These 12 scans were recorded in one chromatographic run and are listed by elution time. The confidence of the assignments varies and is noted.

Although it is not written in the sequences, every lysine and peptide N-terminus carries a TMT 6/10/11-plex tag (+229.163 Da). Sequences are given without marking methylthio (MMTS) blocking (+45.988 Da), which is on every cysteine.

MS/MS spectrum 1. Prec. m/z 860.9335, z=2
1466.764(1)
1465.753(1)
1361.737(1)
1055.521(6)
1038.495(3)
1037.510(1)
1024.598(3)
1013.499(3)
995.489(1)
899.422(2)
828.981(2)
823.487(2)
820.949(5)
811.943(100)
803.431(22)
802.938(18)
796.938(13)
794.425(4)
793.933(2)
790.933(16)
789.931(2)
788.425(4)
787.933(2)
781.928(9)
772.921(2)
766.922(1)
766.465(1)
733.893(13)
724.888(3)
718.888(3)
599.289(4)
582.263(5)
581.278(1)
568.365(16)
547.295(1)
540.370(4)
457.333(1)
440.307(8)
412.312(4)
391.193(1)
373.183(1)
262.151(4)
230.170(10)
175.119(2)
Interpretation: PLQPTGPS(+79.97)SRESR
Conf.: 55%
Lower-ranked matches: PLQPTGPSS(+79.97)RESR - 40%
Protein: Histidine-rich calcium-binding protein (Hrc, Q9WVE4); Protein's organism: Mus musculus
What each peak is under the best match:
prec-H3PO4^2+: 811.943
b3: 568.365
tag ion: 230.170
b2: 440.307
y10-H3PO4: 1055.521
a3: 540.370
a2: 412.312
y2: 262.151
b12-H3PO4^2+: 724.888
y1: 175.119
b6: 823.487
b5: 766.465
b11-H3PO4: 1361.737
y3: 391.193
y4: 547.295
y3-H2O: 373.183

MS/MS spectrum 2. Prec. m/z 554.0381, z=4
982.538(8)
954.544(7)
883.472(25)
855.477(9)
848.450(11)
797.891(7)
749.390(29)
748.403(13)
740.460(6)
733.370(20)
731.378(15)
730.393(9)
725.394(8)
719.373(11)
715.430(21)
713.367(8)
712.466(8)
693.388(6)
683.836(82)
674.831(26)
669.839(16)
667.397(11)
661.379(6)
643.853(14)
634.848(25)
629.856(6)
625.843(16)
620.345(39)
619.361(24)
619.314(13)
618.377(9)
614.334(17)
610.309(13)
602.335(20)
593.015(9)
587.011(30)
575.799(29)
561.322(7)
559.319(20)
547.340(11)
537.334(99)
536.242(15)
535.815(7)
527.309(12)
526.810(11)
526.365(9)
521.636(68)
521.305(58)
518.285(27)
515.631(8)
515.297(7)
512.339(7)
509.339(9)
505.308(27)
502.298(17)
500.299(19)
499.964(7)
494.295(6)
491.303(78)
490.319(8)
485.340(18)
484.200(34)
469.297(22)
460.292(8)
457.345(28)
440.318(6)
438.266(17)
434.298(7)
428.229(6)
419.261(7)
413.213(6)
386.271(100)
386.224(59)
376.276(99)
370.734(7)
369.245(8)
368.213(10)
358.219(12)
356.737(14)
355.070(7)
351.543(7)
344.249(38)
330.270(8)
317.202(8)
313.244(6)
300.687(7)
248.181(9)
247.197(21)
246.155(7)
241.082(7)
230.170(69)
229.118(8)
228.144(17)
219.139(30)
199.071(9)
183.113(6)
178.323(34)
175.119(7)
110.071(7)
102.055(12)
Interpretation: SS(+79.97)PPKDSEVEQN(+0.98)K
Conf.: 90%
Mods: phosphorylation on S2 and deamidation on N12; Chemical formula: C83[13C]12H157N19[15N]3O35P; Protein: Dystrobrevin alpha (Dtna, Q9D2N4); Protein's organism: Mus musculus
What each peak is:
y1: 376.276
b8^2+: 683.836
y2: 491.303
tag ion: 230.170
b2-H3PO4: 386.224
b2: 484.200
b6^2+: 575.799
b5^2+: 518.285
b8-H2O^2+: 674.831
b8-H3PO4^2+: 634.848
internal-PPKDSE: 883.472
y3: 619.361
b5-H3PO4^2+: 469.297
y3-NH3: 602.335
b9^2+: 733.370
y4-NH3: 731.378
b7-H2O^2+: 610.309
b7^2+: 619.314
y4: 748.403
imm E: 102.055
b6-H3PO4^2+ isotope: 527.309
internal-S(+79.97)PPK: 719.373
internal-PPKD: 667.397
b6-H3PO4^2+: 526.810
y4-H2O: 730.393
b1: 317.202
y2^2+: 246.155
b10^2+: 797.891

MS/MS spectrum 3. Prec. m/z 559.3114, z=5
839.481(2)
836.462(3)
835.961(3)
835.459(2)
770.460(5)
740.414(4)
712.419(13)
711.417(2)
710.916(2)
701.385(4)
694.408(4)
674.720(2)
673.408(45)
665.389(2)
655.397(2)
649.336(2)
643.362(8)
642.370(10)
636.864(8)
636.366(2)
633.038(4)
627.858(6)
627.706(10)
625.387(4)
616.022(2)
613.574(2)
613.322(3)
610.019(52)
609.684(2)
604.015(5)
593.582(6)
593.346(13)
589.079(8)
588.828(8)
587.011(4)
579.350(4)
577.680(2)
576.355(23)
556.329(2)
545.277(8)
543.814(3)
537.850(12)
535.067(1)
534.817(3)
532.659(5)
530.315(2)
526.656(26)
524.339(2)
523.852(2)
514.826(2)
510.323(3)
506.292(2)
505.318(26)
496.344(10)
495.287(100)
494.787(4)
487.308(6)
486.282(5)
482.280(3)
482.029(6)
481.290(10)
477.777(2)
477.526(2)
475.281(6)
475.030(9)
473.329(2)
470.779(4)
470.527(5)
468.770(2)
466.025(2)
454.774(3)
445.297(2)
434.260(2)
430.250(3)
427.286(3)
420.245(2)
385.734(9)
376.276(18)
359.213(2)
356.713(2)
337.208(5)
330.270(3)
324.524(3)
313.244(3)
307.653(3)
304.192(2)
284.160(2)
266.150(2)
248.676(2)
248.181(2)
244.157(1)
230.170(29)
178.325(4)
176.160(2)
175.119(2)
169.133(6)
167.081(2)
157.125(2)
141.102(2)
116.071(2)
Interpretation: EADSKPVSQKS(+79.97)PPPAEK at M+1
Conf.: 85%
Lower-ranked matches: EADSKPVS(+79.97)QKSPPPAEK at M+1 - 10%
Mods: phosphorylation on S11; Chemical formula: C109[13C]16H208N25[15N]4O39P; Protein: BAG family molecular chaperone regulator 3 (Bag3, Q9JLV1); Protein's organism: Mus musculus
What each peak is under the best match:
b5^2+: 495.287
y4: 673.408
tag ion: 230.170
y2: 505.318
y3: 576.355
y1: 376.276
b7^2+: 593.346
y5^2+: 385.734
b3: 545.277
b8^2+: 636.864
y2-H2O: 487.308
b8-H2O^2+: 627.858
b5-H2O^2+: 486.282
y4^2+: 337.208
y5: 770.460
b2: 430.250
internal-SK-H2O: 427.286
b6^2+: 543.814
internal-PPA: 266.150
b1: 359.213
y6^2+: 434.260
internal-PVS: 284.160
y7-H3PO4^2+: 468.770
y4-H2O: 655.397
internal-SK: 445.297
y2-H2O^2+: 244.157

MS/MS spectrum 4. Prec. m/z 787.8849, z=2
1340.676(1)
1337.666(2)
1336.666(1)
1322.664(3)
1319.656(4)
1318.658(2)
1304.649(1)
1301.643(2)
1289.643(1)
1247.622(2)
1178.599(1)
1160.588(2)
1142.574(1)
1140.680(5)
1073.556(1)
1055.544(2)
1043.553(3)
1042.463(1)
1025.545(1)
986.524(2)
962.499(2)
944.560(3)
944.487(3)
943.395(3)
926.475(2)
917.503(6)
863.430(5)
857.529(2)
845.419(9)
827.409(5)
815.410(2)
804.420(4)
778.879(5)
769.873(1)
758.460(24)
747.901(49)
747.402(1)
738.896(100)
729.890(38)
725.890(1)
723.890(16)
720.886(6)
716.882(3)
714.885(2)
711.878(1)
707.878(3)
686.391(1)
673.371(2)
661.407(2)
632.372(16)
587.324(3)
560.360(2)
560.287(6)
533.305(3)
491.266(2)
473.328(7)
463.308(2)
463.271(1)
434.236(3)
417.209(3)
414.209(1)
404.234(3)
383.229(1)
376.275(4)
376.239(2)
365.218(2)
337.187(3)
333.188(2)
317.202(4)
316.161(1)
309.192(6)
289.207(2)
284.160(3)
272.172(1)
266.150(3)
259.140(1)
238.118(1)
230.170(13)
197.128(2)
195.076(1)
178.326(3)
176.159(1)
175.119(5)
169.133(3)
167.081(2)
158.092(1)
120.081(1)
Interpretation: SSSS(+79.97)LGDVVTGTR
Conf.: 98%
Mods: phosphorylation on S4; Chemical formula: C58[13C]4H109N17[15N]O27P; Protein: Voltage-dependent L-type calcium channel subunit beta-1 (Cacnb1, Q8R3Z5); Protein's organism: Mus musculus
What each peak is:
prec-H3PO4^2+: 738.896
y6: 632.372
tag ion: 230.170
b7-H3PO4: 845.419
b4-H3PO4: 560.287
y9: 917.503
prec-H2O^2+: 778.879
y1: 175.119
b1: 317.202
y8: 804.420
y4: 434.236
b7: 943.395
b8-H3PO4: 944.487
b2: 404.234
y5: 533.305
y4-NH3: 417.209
b9-H3PO4: 1043.553
b3: 491.266
y3: 333.188
b5-H3PO4: 673.371
y10-H3PO4: 986.524
y12-H3PO4: 1160.588
a1: 289.207
a2: 376.239
y3-NH3: 316.161
y2-NH3: 259.140
y7: 747.402
y11-H3PO4: 1073.556
y1-NH3: 158.092
a3: 463.271
b8: 1042.463

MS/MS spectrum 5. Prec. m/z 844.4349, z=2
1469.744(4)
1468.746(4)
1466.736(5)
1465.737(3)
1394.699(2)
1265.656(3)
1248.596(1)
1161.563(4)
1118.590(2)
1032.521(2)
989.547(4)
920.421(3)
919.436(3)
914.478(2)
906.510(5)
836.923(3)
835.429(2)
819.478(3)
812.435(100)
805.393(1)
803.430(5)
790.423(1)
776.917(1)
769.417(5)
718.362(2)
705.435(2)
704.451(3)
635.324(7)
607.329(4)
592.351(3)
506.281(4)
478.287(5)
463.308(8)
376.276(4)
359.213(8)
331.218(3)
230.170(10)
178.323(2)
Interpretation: EFEM(+15.99)SNLQ(+0.98)SK
Conf.: 98%
Mods: oxidation on M4 and deamidation on Q8; Chemical formula: C67[13C]8H120N14[15N]2O25S
What each peak is:
prec-CH4SO^2+: 812.435
tag ion: 230.170
b1: 359.213
y2: 463.308
b3: 635.324
y6: 906.510
a2: 478.287
y7-CH4SO: 989.547
a3: 607.329
y1: 376.276
b2: 506.281
b8-CH4SO: 1161.563
y5: 819.478
a1: 331.218
y3: 592.351
y9-CH4SO: 1265.656
b6-CH4SO: 919.436
y8-CH4SO: 1118.590
b4-CH4SO: 718.362
prec-H2O^2+: 835.429
b7-CH4SO: 1032.521
y4: 705.435
b5-CH4SO: 805.393
b9-CH4SO: 1248.596

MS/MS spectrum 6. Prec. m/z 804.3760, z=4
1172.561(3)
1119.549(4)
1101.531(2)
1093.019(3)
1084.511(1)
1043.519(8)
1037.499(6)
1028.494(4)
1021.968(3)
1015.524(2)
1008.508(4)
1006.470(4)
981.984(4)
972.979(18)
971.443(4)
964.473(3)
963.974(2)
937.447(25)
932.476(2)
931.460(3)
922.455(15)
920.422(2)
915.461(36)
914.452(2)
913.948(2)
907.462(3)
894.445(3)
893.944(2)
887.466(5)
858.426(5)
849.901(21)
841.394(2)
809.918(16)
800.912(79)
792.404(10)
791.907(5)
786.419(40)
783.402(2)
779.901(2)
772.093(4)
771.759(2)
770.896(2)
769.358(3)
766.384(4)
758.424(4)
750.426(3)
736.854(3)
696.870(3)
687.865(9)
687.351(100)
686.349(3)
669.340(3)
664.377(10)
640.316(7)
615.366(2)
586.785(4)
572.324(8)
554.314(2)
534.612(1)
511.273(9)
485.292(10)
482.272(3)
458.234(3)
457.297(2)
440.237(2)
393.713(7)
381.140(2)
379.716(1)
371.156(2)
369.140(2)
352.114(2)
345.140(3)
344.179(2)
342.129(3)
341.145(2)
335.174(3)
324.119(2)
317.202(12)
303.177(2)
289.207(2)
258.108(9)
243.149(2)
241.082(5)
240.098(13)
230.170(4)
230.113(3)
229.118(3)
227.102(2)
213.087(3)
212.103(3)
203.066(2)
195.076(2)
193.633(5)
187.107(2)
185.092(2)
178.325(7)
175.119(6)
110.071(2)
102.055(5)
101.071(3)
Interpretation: SPASDVQ(+0.98)QETGADPEVRLS(+79.97)PAEEAHQR
Conf.: 90%
Mods: deamidation on Q7 and phosphorylation on S19; Chemical formula: C127[13C]4H210N38[15N]O53P; Protein: Unconventional myosin-XVIIIa (Myo18a, A0A4Y5WWJ7); Protein's organism: Mus musculus
What each peak is:
b5: 687.351
y14-H3PO4^2+: 800.912
b6: 786.419
b7: 915.461
y8: 937.447
y14^2+: 849.901
y18-H3PO4^2+: 972.979
y17-H3PO4^2+: 922.455
b1: 317.202
b3: 485.292
y12-H3PO4^2+: 687.865
internal-Q(+0.98)Q: 258.108
y4: 511.273
b4: 572.324
b8: 1043.519
y5: 640.316
y19-H3PO4^2+: 1037.499
y1: 175.119
imm E: 102.055
y15-H3PO4^2+: 858.426
a7: 887.466
y17^2+: 971.443
tag ion: 230.170
y10-H3PO4: 1119.549
y9-H3PO4: 1006.470
a6: 758.424
y16-H3PO4^2+ isotope: 894.445
y18^2+: 1021.968
internal-TGA: 230.113
internal-DPE: 342.129
imm Q: 101.071
internal-VQ(+0.98): 229.118
y12^2+: 736.854
y6: 769.358
b9: 1172.561
b5-H2O: 669.340
internal-PEVR: 482.272
internal-DP: 213.087
internal-TGAD: 345.140
internal-TGA-H2O: 212.103
y16-H3PO4^2+: 893.944
y3: 440.237
y8-NH3: 920.422
y14-NH3^2+: 841.394
internal-GADP: 341.145
internal-PE: 227.102
y2: 303.177
b4-H2O: 554.314
y20-H3PO4^2+: 1101.531
internal-PASD: 371.156
imm H: 110.071
internal-DPE-H2O: 324.119
internal-SD: 203.066
a3: 457.297
a1: 289.207
a8: 1015.524
internal-DP-CO: 185.092

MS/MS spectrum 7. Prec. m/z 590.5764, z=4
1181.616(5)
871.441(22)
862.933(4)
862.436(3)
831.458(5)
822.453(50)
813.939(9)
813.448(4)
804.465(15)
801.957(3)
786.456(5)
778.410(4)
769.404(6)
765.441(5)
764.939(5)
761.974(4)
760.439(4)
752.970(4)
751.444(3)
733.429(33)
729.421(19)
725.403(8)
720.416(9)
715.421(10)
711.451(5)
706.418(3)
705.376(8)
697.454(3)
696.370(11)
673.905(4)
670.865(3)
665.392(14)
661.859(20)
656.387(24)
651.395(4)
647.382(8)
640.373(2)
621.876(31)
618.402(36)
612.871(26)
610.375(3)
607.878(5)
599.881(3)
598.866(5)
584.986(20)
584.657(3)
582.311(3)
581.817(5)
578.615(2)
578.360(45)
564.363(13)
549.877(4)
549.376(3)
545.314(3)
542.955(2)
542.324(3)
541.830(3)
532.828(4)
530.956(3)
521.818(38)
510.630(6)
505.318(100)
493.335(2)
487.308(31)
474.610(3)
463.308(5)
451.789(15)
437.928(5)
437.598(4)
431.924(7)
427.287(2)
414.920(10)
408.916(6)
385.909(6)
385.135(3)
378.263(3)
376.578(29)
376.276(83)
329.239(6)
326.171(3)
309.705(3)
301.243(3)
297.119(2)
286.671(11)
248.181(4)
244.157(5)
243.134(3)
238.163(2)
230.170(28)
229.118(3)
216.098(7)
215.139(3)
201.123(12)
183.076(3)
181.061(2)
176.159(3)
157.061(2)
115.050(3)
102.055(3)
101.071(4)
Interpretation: VSEKASLS(+79.97)SQADLQ(+0.98)K
Conf.: 90%
Mods: phosphorylation on S8 and deamidation on Q14; Chemical formula: C90[13C]12H175N21[15N]3O36P; Protein: Protein cordon-bleu (Cobl, Q5NBX1); Protein's organism: Mus musculus
What each peak is:
y2: 505.318
y1: 376.276
b12-H3PO4^2+: 822.453
b7-H2O^2+: 578.360
b6-H2O^2+: 521.818
y3: 618.402
y4: 733.429
b8-H3PO4^2+: 621.876
b5^2+: 487.308
tag ion: 230.170
b12^2+: 871.441
b8-H2O^2+: 661.859
b10-H3PO4^2+: 729.421
y5: 804.465
b4^2+: 451.789
b9-H3PO4^2+: 665.392
internal-SL: 201.123
y4-H2O: 715.421
b9-H2O^2+: 705.376
internal-SQ: 216.098
b10-H2O^2+: 769.404
b1: 329.239
y5-H2O: 786.456
b11-H3PO4^2+ isotope: 765.441
b11-H3PO4^2+: 764.939
b10^2+: 778.410
b12-NH3^2+: 862.933
imm Q: 101.071
b3: 545.314
a1: 301.243
internal-LQ(+0.98)-CO: 215.139
internal-LQ(+0.98): 243.134
internal-DL: 229.118
imm E: 102.055
y3^2+: 309.705
b12-H2O^2+: 862.436
b8^2+: 670.865

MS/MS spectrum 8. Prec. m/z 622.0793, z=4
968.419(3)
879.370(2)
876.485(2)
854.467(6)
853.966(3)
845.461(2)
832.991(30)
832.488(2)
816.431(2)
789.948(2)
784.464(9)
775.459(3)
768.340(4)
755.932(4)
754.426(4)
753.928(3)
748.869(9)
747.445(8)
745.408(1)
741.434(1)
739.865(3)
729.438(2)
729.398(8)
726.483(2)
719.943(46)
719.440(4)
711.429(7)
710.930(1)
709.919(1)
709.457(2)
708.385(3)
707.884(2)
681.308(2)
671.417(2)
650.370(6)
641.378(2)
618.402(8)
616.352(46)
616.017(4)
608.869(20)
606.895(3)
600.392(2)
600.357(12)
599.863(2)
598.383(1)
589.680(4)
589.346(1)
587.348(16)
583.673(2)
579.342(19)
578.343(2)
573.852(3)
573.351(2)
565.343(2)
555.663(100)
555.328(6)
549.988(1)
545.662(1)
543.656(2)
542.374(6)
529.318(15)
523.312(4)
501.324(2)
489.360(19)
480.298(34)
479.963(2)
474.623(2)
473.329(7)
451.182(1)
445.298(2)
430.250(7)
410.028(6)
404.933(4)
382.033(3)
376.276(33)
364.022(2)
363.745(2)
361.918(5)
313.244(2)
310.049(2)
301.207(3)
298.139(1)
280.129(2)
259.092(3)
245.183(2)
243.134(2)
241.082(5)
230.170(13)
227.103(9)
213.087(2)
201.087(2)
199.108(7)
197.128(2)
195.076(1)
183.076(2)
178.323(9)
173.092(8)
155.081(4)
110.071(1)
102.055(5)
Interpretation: AEVAESKCGDLEEELK at M+2
Conf.: 99%
Mods: only the fixed ones; Chemical formula: C97[13C]12H182N21[15N]3O36S2; Protein: Tropomyosin beta chain (Tpm2, P58774); Protein's organism: Mus musculus
What each peak is:
y1: 376.276
y2: 489.360
b7^2+: 587.348
b3: 529.318
tag ion: 230.170
b4: 600.357
y4: 747.445
b5: 729.398
y3: 618.402
b2: 430.250
imm E: 102.055
b1: 301.207
b7-H2O^2+: 578.343
y5: 876.485
y3-H2O: 600.392
y4-H2O: 729.438
a3: 501.324
b6: 816.431
y2^2+: 245.183

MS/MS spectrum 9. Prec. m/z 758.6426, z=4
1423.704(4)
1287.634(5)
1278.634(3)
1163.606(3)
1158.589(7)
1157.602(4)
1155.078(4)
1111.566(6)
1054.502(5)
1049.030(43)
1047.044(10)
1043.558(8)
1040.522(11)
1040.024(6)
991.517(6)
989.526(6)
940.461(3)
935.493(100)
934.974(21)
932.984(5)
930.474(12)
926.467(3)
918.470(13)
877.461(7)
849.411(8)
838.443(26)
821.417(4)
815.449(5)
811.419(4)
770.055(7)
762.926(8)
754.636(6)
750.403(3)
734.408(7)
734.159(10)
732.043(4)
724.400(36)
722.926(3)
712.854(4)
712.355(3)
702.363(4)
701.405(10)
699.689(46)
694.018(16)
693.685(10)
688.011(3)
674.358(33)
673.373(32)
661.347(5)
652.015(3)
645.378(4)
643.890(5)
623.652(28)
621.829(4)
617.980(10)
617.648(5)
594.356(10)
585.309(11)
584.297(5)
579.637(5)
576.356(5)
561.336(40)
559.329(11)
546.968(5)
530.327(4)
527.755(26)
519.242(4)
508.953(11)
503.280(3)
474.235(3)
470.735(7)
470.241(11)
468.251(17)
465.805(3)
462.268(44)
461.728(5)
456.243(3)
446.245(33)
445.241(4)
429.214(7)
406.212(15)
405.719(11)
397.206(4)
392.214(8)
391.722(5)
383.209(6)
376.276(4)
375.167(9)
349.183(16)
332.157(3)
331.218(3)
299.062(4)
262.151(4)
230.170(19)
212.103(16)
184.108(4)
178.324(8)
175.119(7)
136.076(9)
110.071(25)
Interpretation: TDLN(+0.98)HENLKGGDDLDPNYVLSSR
Conf.: 80%
Lower-ranked matches: TDLNHEN(+0.98)LKGGDDLDPNYVLSSR - 20%
Protein: Creatine kinase M-type (Ckm, P07310); Protein's organism: Mus musculus
What each peak is under the best match:
y8: 935.493
b15^3+: 699.689
y4: 462.268
b15^2+: 1049.030
y5: 561.336
y6: 724.400
b2: 446.245
b4: 674.358
b13^3+: 623.652
b7^2+: 527.755
y7: 838.443
imm H: 110.071
b13^2+: 934.974
tag ion: 230.170
y8^2+: 468.251
y3: 349.183
internal-PN: 212.103
b5^2+: 406.212
y8-NH3: 918.470
b3: 559.329
b12^3+: 585.309
b15-NH3^2+: 1040.522
b9^3+: 508.953
internal-PNY: 375.167
imm Y: 136.076
b9^2+: 762.926
y1: 175.119
b6^2+: 470.735
b12^2+: 877.461
b17^3+: 770.055
b15-H2O^2+: 1040.024
y16^2+: 989.526
b14^2+: 991.517
b11^3+: 546.968
b14^3+: 661.347
b7: 1054.502
b8^2+: 584.297
y15^2+: 932.984
b6-H2O^2+: 461.728
y7-NH3: 821.417
y2: 262.151
b7-NH3^2+: 519.242
b5-H2O^2+: 397.206
b5: 811.419
y4-NH3: 445.241
b16^3+: 732.043
internal-PN-CO: 184.108
y11: 1278.634
b13-NH3^2+: 926.467
b1: 331.218
y3-NH3: 332.157
b6: 940.461
internal-PNYV: 474.235
y10: 1163.606

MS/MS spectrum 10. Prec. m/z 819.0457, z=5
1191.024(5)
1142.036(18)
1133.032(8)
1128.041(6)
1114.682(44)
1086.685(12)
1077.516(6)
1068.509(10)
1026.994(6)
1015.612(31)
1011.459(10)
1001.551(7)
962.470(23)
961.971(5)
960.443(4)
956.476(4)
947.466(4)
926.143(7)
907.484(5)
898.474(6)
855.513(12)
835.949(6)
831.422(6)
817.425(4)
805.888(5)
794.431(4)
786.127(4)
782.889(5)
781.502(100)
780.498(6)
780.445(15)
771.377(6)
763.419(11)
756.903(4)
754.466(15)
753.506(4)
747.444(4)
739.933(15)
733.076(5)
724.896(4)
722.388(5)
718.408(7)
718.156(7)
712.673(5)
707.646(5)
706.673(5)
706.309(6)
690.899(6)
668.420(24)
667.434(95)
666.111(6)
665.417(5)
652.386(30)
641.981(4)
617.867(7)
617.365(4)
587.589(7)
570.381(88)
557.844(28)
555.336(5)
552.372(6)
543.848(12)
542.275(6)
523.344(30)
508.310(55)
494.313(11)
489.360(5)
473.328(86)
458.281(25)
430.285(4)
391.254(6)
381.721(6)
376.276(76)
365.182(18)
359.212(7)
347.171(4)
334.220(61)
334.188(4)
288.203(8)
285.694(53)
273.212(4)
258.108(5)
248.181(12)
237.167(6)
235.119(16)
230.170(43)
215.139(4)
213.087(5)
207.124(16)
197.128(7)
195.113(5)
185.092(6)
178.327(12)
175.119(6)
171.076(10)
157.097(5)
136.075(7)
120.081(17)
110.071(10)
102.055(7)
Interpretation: EVPLLPHVPPTS(+79.97)PPKS(+79.97)PVSDTLSGALTSPPPK at M+1
Conf.: 50%
Lower-ranked matches: EVPLLPHVPPTS(+79.97)PPKSPVSDTLS(+79.97)GALTSPPPK at M+1 - 10%; EVPLLPHVPPTS(+79.97)PPKSPVS(+79.97)DTLSGALTSPPPK at M+1 - 10%; EVPLLPHVPPTS(+79.97)PPKSPVSDT(+79.97)LSGALTSPPPK at M+1 - 5%
What each peak is under the best match:
b5: 781.502
y4: 667.434
y3: 570.381
y2: 473.328
y1: 376.276
y4^2+: 334.220
b7^2+: 508.310
y3^2+: 285.694
b8: 1114.682
tag ion: 230.170
b7: 1015.612
b8^2+: 557.844
b2: 458.281
b4: 668.420
internal-PH-CO: 207.124
internal-PH: 235.119
y5: 754.466
b12-H3PO4^2+: 739.933
a8: 1086.685
y6: 855.513
imm H: 110.071
internal-VP: 197.128
b1: 359.212
imm E: 102.055
y2^2+: 237.167
y3-H2O: 552.372
y12-NH3^2+: 690.899
internal-SP: 185.092
internal-PP: 195.113
internal-SP-CO: 157.097
b3: 555.336
internal-PHV: 334.188
a2: 430.285
internal-TL: 215.139
a5: 753.506

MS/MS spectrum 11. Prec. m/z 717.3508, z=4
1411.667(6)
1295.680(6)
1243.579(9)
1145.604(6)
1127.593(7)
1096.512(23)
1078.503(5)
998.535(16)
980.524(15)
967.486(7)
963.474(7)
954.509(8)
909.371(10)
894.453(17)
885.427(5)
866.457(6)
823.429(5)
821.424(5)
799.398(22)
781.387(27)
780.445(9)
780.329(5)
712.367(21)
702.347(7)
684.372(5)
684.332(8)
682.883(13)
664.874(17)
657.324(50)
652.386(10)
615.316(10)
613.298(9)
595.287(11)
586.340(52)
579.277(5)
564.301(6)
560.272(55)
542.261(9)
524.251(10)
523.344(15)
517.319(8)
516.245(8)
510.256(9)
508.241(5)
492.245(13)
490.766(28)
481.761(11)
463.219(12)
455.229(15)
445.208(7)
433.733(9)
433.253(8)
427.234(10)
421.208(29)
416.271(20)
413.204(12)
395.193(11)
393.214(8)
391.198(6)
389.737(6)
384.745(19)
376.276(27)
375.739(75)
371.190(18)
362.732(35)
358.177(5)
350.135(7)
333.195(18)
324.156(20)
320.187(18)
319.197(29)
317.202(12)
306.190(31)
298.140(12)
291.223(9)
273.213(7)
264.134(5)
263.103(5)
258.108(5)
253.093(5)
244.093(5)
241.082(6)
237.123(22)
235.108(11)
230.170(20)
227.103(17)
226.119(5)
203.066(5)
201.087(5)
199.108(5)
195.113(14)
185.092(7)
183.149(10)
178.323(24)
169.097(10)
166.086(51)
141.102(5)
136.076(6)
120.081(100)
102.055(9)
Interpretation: SVTS(+79.97)PISDFPAPPPYSAVSPPPEAF
Conf.: 99%
Mods: phosphorylation on S4; Chemical formula: C128[13C]4H194N26[15N]O42P; Protein: Synaptopodin-2 (Synpo2, Q91YE8); Protein's organism: Mus musculus
What each peak is:
imm F: 120.081
y5: 560.272
b4-H3PO4: 586.340
y1: 166.086
y6: 657.324
internal-YSAV: 421.208
b8: 1096.512
y2: 237.123
tag ion: 230.170
b2: 416.271
internal-PPE: 324.156
b6: 894.453
b8-H3PO4: 998.535
internal-PPPY: 455.229
internal-PPPEA: 492.245
y4: 463.219
internal-PEA: 298.140
b1: 317.202
internal-PISD: 413.204
internal-PPEA: 395.193
internal-PPYSAV: 615.316
internal-PPPYSA: 613.298
b9: 1243.579
y5-H2O: 542.261
imm E: 102.055
b3: 517.319
internal-PPYSA: 516.245
internal-SDF: 350.135
b7-H2O: 963.474
y4-H2O: 445.208
b9-H3PO4: 1145.604
imm Y: 136.076
b11: 1411.667
a6: 866.457
internal-PPY: 358.177
b8-H2O: 1078.503

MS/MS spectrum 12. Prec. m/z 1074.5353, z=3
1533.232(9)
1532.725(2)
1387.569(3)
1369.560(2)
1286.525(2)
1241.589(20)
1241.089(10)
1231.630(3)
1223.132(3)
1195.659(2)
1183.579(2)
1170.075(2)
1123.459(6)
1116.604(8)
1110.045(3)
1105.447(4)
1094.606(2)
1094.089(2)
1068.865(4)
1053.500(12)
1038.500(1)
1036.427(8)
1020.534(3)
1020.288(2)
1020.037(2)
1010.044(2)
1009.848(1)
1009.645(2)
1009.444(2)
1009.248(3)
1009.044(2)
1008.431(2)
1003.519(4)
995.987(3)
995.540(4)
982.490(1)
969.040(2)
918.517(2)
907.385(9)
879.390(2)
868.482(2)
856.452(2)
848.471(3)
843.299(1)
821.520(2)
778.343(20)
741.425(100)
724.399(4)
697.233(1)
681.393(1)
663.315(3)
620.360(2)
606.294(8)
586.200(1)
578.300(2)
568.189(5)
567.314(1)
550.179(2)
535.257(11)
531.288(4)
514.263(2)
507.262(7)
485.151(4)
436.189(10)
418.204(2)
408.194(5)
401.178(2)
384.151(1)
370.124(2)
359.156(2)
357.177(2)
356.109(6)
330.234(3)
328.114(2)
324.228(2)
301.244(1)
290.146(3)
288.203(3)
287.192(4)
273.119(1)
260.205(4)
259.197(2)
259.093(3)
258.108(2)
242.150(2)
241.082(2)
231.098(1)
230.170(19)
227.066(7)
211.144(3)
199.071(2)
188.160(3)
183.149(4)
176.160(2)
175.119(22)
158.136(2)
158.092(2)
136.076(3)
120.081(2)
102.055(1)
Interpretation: GCVAGDEESYTVFKDLFDPIIQDR
Conf.: 99%
Mods: only the fixed ones; Chemical formula: C137[13C]8H223N31[15N]2O45S2; Protein: Creatine kinase M-type (Ckm, P07310); Protein's organism: Mus musculus
What each peak is:
y6: 741.425
y1: 175.119
b18^2+ isotope: 1241.589
b6: 778.343
tag ion: 230.170
b15^2+: 1053.500
b3: 535.257
b18^2+: 1241.089
b2: 436.189
b7: 907.385
y9: 1116.604
b4: 606.294
b8: 1036.427
a3: 507.262
b9: 1123.459
a2: 408.194
b1: 287.192
prec-NH3^3+: 1068.865
y4: 531.288
y6-NH3: 724.399
b9-H2O: 1105.447
y8: 1003.519
internal-PI-CO: 183.149
imm Y: 136.076
y10: 1231.630
internal-PI: 211.144
b14^2+: 995.987
internal-EE: 259.093
b5: 663.315
b16^2+: 1110.045
y2: 290.146
b11: 1387.569
y3: 418.204
y7: 856.452
imm F: 120.081
y3-NH3: 401.178
internal-EE-H2O: 241.082
b10: 1286.525
internal-IQ: 242.150
internal-FKD: 620.360
y1-NH3: 158.092
b11-H2O: 1369.560
a4: 578.300
b17^2+: 1183.579
a8: 1008.431
y4-NH3: 514.263
a1: 259.197
y12^2+: 868.482
a7: 879.390
internal-PII: 324.228
internal-IQD: 357.177
imm E: 102.055
internal-EE-CO: 231.098
y2-NH3: 273.119
internal-PIIQD: 567.314

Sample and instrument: The sample derives from Mus musculus. The sample: strain: C57BL/6J; material: quadriceps muscle; extract: TiO2 phosphopeptide enrichment (acetyl-lysine flow-through); sex: male; mixed groups: young, aged, aged + Corylin, pooled reference. The proteins underwent trypsin digestion. Data were collected on Orbitrap Fusion Lumos.